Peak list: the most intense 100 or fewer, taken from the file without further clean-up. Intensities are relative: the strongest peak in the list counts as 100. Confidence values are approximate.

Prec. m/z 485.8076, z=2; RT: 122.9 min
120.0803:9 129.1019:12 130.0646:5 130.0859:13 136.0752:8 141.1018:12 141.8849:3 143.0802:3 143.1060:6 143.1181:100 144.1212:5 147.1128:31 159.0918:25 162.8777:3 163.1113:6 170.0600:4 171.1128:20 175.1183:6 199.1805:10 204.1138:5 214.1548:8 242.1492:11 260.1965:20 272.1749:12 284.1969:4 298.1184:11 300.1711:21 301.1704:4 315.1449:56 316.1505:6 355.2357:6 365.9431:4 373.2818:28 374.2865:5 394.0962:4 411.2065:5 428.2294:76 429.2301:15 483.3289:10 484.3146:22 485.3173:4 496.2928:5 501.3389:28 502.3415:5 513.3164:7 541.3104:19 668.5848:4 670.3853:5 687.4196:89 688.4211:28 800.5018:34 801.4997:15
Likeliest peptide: GLLWQIIK
Posterior probability: 0.99
Modified residues: none
Explained intensity: 82%
Cleavages seen: 6 of 7
Precursor neutral mass: 969.601 Da
Stretches of unproven order: G1-L2
Annotation: 147.1128 [y1], 260.1965 [y2], 373.2818 [y3], 501.3389 [y4], 687.4196 [y5], 800.5018 [y6], 171.1128 [b2], 284.1969 [b3], 129.1019 [y1-H2O], 130.0859 [y1-NH3], 483.3289 [y4-H2O], 143.1181 [a2], 214.1548 [int. QI-CO], 242.1492 [int. QI], 272.1749 [int. LW-CO], 300.1711 [int. LW], 315.1449 [int. WQ], 355.2357 [int. QII], 428.2294 [int. LWQ], 541.3104 [int. LLWQ], 159.0918 [Imm-W], 144.1212 [a2 isotope], 316.1505 [int. WQ isotope], 374.2865 [y3 isotope], 429.2301 [int. LWQ isotope], 502.3415 [y4 isotope], 688.4211 [y5 isotope], 801.4997 [y6 isotope]

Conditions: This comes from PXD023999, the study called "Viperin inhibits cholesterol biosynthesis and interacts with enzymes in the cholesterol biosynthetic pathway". Organism: Homo sapiens. Cleavage enzyme: trypsin. Mass spectrometer: Orbitrap Fusion. Fragmentation method: HCD.